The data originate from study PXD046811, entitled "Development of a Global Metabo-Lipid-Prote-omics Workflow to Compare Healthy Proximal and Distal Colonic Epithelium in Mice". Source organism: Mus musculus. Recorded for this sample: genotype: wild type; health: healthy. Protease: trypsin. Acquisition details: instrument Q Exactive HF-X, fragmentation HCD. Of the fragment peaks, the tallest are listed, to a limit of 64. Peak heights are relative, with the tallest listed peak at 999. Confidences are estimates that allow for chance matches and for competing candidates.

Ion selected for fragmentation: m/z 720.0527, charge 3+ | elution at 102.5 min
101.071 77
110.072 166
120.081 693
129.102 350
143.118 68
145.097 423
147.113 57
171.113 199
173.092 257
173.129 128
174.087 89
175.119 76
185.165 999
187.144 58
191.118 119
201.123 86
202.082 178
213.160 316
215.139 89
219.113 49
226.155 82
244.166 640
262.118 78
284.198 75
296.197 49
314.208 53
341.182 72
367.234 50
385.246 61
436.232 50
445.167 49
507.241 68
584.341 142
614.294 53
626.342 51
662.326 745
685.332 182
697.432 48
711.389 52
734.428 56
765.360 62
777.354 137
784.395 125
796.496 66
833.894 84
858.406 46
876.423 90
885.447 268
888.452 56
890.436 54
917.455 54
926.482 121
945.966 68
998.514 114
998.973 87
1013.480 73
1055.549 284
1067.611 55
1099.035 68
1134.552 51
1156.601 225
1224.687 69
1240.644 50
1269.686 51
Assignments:
* 147.113 = y1
* 244.166 = y2
* 584.341 = y5
* 697.432 = y6
* 796.496 = y7
* 1067.611 = y10
* 734.428 = y14 2+
* 202.082 = b2
* 445.167 = b4
* 129.102 = y1-H2O
* 226.155 = y2-H2O
* 341.182 = y3-H2O
* 174.087 = a2
* 101.071 = imm Q
* 120.081 = imm F
Rank 1: NSDQFVTSVLDGVVLPKDPK
Confidence in the match: 90%
Modified residues: none
Elemental formula: C96H156N24O32
Monoisotopic mass: 2157.1317 Da
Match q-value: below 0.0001
Organism: Mus musculus
Order taken from the database: N1-S2, D3-Q4, F5-V6, T7-L10, D11-V13, P16-D18
Likely also present: VALTGLTVAEYFR, charge 2, m/z 720.40; its peaks: b2 171.113, y1 175.119, b3 284.198, b4 385.246, y4 614.294, y5 685.332, y6 784.395, y7 885.447, y9 1055.549, y10 1156.601, y11 1269.686